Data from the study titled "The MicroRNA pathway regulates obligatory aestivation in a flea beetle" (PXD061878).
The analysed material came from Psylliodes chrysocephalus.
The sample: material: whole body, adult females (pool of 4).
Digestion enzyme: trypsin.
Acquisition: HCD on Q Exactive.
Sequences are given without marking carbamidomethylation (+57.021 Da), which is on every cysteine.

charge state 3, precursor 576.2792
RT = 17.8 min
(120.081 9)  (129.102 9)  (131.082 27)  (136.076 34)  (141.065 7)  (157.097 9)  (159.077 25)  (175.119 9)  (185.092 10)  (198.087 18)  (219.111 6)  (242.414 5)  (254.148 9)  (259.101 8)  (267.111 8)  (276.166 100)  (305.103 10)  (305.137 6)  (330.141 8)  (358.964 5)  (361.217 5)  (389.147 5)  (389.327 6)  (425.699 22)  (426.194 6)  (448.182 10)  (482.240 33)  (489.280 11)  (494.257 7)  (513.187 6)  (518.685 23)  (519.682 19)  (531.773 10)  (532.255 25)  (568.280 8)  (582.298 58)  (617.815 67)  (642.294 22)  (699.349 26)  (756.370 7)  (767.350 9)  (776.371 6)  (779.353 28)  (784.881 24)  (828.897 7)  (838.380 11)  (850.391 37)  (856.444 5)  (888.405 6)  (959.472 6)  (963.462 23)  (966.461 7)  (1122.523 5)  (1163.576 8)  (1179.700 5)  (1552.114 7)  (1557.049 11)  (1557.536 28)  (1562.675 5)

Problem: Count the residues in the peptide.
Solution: It has 16 residues.

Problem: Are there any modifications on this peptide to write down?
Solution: No modification to report.

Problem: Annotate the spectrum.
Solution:
y1 +R	175.119
y2 +T	276.166
y5 +NHD	642.294
y6 +H	779.353
y7 +A	850.391
y7²⁺	425.699
y8²⁺ +I	482.240
y9²⁺ +V	531.773
y10²⁺ +T	582.298
y11²⁺ +A	617.815
y12²⁺ +Y	699.349
y13²⁺ +N	756.370
y14²⁺ +G	784.881
b2 +AS	159.077
b4 +GN	330.141
y14-NH3²⁺	776.371
b2-H2O	141.065
b3-H2O	198.087
a2	131.082
int. SGN	259.101
imm. Y	136.076

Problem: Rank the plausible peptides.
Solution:
#1 ASGNYATVIAHNHDTR, probability 99%

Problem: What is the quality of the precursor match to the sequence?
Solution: The error is -1.5 ppm relative to the theoretical m/z of 576.2800.

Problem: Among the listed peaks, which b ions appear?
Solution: b2 and b4.

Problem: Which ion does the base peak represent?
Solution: m/z: 276.166 | Ion: y2 | Description: the last 2 residues (TR), charge 1+